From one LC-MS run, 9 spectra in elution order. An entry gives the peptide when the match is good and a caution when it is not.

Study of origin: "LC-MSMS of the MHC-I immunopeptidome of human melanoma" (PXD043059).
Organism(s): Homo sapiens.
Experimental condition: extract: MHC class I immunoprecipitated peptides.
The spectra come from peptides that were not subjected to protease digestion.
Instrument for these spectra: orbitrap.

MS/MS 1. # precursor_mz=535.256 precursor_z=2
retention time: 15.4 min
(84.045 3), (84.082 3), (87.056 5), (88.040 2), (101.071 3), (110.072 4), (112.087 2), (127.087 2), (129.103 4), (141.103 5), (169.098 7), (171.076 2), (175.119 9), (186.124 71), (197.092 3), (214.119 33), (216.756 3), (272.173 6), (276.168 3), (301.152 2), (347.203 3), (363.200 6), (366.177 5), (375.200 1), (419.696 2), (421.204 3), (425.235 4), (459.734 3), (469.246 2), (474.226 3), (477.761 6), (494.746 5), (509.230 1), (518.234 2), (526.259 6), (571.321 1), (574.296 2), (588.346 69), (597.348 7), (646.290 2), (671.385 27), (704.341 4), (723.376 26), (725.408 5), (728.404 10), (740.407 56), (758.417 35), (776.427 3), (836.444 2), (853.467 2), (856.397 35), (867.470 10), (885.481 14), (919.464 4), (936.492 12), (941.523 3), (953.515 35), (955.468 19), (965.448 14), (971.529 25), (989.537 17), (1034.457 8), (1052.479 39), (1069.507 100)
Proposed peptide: no reliable match

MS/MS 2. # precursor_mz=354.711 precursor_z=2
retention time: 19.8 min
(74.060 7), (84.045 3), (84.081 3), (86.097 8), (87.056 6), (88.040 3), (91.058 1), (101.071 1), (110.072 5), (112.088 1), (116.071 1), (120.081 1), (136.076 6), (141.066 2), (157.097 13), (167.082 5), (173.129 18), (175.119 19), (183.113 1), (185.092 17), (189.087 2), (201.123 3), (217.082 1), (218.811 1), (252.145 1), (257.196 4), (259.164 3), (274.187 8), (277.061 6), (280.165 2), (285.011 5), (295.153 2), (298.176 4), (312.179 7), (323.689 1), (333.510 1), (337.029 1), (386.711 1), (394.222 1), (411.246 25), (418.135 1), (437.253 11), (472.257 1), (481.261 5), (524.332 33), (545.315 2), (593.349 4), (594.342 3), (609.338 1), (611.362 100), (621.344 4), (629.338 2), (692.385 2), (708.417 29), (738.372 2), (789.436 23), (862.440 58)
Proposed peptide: unknown

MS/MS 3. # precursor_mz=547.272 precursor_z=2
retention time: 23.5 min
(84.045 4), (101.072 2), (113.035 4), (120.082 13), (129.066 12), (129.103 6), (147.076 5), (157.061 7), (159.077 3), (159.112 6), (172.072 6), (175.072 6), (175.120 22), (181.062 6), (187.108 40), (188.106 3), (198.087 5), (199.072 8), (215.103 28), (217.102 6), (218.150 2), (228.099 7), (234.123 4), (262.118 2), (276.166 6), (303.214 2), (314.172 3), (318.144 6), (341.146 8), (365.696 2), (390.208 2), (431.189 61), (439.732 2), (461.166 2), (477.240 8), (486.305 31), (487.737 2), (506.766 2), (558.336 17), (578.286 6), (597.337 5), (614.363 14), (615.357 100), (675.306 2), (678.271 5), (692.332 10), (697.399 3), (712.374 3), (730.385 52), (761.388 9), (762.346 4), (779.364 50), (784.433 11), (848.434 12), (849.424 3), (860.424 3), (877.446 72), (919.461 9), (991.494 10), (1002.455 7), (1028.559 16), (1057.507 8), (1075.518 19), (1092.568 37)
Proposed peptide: SSASM[+15.9949]QPITR
How sure: probable, 90%
Mods: oxidation on M5
Calculated mass: 1092.5234 Da
Intensity explained: 17%
Assigned peaks:
486.305 → y4
175.120 → y1
614.363 → y5
848.434 → y7
784.433 → y7-CH4SO
919.461 → y8
157.061 → b2-H2O
228.099 → b3-H2O
175.072 → b2
276.166 → y2
597.337 → y5-NH3
147.076 → a2
84.045 → Imm-Q-NH3
697.399 → y6-CH4SO
101.072 → Imm-Q
Probably co-isolated: TNFDGPSAKR, 2+, precursor 546.78. Ions: y2 303.214, y5 558.336, y6 615.357, y7 730.385, y9 991.494

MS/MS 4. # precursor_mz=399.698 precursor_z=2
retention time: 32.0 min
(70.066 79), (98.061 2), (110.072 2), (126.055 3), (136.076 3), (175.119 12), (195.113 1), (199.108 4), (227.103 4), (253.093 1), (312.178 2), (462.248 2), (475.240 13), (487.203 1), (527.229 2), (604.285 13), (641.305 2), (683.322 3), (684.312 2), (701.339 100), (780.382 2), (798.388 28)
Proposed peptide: none found

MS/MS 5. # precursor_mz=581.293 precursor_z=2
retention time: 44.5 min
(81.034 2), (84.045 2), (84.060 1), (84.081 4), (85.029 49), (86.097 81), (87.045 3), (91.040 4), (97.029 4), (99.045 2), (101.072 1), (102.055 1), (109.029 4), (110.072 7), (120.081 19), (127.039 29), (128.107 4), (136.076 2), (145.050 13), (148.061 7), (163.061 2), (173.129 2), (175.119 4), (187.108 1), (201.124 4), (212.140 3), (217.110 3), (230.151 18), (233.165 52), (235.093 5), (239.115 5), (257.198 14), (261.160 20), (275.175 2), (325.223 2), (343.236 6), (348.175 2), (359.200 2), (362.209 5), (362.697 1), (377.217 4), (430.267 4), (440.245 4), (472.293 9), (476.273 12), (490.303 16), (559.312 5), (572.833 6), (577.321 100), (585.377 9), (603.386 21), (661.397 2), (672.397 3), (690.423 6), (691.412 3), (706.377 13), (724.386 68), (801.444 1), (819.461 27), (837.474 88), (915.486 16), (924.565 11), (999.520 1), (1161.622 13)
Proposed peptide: not identified

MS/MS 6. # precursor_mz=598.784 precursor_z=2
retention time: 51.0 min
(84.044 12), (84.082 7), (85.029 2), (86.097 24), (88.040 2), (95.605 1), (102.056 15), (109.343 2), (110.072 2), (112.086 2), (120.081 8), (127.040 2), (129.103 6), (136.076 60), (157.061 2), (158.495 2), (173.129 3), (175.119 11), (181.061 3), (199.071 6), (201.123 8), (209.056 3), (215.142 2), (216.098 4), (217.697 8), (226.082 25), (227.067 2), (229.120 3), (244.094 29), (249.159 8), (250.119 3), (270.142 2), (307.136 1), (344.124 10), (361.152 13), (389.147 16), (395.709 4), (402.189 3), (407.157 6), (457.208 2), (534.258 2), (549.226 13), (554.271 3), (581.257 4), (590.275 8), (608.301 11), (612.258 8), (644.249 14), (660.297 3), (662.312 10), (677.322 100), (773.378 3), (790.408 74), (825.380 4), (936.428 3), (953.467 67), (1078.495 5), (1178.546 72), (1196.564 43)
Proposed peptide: unidentified

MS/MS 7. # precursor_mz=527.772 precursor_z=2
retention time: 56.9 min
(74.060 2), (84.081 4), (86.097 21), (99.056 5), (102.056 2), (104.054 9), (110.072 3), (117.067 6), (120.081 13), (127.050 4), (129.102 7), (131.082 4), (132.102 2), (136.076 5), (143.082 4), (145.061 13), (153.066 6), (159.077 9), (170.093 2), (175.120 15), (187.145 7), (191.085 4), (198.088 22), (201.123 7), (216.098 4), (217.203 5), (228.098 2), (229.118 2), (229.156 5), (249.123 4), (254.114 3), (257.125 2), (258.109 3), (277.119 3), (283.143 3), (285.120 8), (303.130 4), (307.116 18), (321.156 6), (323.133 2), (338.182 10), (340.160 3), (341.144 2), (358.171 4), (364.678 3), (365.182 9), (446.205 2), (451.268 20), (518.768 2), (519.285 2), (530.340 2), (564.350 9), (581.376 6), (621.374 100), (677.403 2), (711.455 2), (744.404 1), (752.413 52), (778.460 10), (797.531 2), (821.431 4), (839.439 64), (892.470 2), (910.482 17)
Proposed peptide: unknown

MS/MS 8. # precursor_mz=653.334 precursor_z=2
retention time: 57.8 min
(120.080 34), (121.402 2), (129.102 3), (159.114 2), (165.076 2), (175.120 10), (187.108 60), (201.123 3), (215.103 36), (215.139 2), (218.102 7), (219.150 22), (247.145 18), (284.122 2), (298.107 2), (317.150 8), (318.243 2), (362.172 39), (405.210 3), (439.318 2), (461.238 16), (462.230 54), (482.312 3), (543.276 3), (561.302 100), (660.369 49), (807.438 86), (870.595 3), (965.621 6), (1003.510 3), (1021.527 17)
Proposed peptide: no reliable match

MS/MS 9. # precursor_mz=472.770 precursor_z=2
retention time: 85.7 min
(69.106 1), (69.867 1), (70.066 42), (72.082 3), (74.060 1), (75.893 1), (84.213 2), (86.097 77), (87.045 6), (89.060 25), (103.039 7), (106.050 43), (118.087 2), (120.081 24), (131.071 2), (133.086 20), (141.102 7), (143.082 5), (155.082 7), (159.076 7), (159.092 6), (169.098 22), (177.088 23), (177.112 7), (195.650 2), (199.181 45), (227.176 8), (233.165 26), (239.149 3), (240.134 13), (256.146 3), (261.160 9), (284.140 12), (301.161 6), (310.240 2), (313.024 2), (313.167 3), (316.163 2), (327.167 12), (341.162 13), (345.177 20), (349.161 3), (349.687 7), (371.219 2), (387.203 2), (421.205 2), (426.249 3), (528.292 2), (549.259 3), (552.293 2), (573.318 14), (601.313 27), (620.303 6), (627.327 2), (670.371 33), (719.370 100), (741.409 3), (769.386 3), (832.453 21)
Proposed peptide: unassigned